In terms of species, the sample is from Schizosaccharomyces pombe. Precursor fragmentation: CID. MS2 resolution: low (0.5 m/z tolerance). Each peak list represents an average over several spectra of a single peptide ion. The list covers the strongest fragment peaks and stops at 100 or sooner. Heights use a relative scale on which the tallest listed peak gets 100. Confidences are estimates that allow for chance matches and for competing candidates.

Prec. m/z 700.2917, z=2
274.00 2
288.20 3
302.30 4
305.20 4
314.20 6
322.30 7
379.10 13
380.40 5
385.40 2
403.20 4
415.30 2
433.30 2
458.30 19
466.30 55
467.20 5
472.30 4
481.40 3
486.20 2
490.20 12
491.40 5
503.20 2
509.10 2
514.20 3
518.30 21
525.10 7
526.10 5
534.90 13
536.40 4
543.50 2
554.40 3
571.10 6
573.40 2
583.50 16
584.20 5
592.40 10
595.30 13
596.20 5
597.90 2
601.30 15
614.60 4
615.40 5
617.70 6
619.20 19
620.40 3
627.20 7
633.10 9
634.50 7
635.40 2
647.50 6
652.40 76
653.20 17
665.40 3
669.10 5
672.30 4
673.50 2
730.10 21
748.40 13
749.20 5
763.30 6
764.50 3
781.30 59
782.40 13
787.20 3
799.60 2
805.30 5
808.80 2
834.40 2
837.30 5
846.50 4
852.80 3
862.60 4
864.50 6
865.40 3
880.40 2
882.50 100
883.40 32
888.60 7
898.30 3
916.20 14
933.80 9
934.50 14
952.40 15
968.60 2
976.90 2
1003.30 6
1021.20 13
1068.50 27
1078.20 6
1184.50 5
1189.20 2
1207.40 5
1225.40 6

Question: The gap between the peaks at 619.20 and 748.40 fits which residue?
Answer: Measured gap 129.20 versus residue mass 129.04: a match to glutamate (E).

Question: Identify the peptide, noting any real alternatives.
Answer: DTDWTEGESGFR [0.99]

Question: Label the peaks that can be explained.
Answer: 305.20 y2-NH3, 314.20 b3-H2O, 322.30 y2, 379.10 y3, 466.30 y4, 467.20 y4+i, 490.20 a4, 518.30 b4, 534.90 y9(2+), 583.50 y10-H2O(2+), 592.40 y10(2+), 595.30 y5, 596.20 y5+i, 601.30 b5-H2O, 619.20 b5, 652.40 y6, 748.40 b6, 763.30 y7-H2O, 781.30 y7, 782.40 y7+i, 805.30 b7, 864.50 y8-H2O, 882.50 y8, 883.40 y8+i, 916.20 b8-H2O, 934.50 b8, 1021.20 b9, 1068.50 y9, 1207.40 b11-H2O, 1225.40 b11

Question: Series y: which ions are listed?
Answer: y2, y3, y4, y5, y6, y7, y8, y9 and y10.

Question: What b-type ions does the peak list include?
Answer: b4, b5, b6, b7, b8, b9 and b11.

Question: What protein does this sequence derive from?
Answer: Methylenetetrahydrofolate reductase 1 (met9, Q10258), residues 118 to 129.

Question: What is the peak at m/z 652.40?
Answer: The peak at m/z 652.40 belongs to y6, i.e. the last 6 residues (GESGFR), charge 1+.